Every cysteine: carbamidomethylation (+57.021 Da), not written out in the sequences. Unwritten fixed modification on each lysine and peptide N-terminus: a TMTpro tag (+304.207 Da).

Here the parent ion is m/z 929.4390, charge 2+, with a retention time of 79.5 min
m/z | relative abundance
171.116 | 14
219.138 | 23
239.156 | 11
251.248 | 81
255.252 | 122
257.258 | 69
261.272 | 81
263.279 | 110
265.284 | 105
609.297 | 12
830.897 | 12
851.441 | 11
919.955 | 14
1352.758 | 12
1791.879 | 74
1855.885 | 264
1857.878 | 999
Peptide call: GSCYPCPETVEVR
Assignment confidence: toss-up
Measured neutral mass: 1856.863 Da
Marked peaks:
| m/z | ion |
|---|---|
| 609.30 | b3 |
| 1857.88 | precursor |

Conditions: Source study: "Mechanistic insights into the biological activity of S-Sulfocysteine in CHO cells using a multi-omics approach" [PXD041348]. Organism: Cricetulus griseus. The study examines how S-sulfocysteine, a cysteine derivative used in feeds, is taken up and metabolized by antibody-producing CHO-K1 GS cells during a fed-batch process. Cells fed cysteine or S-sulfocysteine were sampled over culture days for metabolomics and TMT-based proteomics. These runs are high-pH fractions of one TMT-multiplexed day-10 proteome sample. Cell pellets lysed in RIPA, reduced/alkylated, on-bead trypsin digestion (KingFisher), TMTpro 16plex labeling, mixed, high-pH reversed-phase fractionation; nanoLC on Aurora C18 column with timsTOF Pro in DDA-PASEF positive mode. Recorded for this sample: run type: fraction series; strain: CHO-K1 GS; material: cells; extract: tryptic peptides, high pH reversed-phase fraction; fraction: fraction 2. The peptides come from proteins digested with trypsin. Spectrometer: timsTOF Pro.